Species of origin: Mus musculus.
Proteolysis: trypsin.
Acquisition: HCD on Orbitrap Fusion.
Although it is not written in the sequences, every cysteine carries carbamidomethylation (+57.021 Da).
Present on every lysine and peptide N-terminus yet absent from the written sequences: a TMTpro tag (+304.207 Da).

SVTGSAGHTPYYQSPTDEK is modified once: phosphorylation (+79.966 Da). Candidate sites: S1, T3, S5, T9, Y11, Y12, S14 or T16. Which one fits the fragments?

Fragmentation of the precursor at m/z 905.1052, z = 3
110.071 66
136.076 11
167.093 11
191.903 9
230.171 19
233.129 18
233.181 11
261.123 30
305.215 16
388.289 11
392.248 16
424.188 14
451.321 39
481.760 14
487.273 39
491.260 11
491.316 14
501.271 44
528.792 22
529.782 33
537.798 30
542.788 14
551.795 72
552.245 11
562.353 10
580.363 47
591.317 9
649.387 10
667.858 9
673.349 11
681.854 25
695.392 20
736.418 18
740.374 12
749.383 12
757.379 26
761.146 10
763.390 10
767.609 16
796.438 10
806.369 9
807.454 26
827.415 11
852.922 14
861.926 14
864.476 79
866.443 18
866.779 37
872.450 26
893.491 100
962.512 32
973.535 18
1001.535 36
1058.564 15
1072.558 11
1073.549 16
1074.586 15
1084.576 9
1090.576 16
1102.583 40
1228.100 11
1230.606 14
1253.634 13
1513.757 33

Checked against b12²⁺ at 763.390 and b13²⁺ at 827.415: S14 fits, no fit for Y12. Putting the modification on S14 matches y4 at 796.438 and y5 at 893.491; putting it on T16 does not. For b11²⁺ at 681.854, b12²⁺ at 763.390 and b13²⁺ at 827.415, S14 gives a match and placement on Y11 gives none. Localized to S14: SVTGSAGHTPYYQS[Phospho]PTDEK.

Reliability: 0.99
Assigned peaks: y1 451.321, y2 580.363, y3 695.392, y4 796.438, y5 893.491, y10²⁺ 806.369, b1 392.248, b2 491.316, b4 649.387, b5 736.418, b6 807.454, b7 864.476, b8 1001.535, b8²⁺ 501.271, b9 1102.583, b9²⁺ 551.795, b11²⁺ 681.854, b12²⁺ 763.390, b13²⁺ 827.415, y2-H2O 562.353, y6-H3PO4 962.512, y6-H3PO4²⁺ 481.760, y7-H3PO4 1090.576, y8-H3PO4 1253.634, y10-H3PO4 1513.757, y10-H3PO4²⁺ 757.379, b9-H2O 1084.576, b9-H2O²⁺ 542.788, b10-H2O²⁺ 591.317, b14-H3PO4²⁺ 861.926, a8 973.535, a9 1074.586, p-H3PO4³⁺ 872.450, internal PY-CO 233.129, internal PY 261.123, internal PYY 424.188, internal PYYQ 552.245, imm(H) 110.071, imm(Y) 136.076, cleaved tag 305.215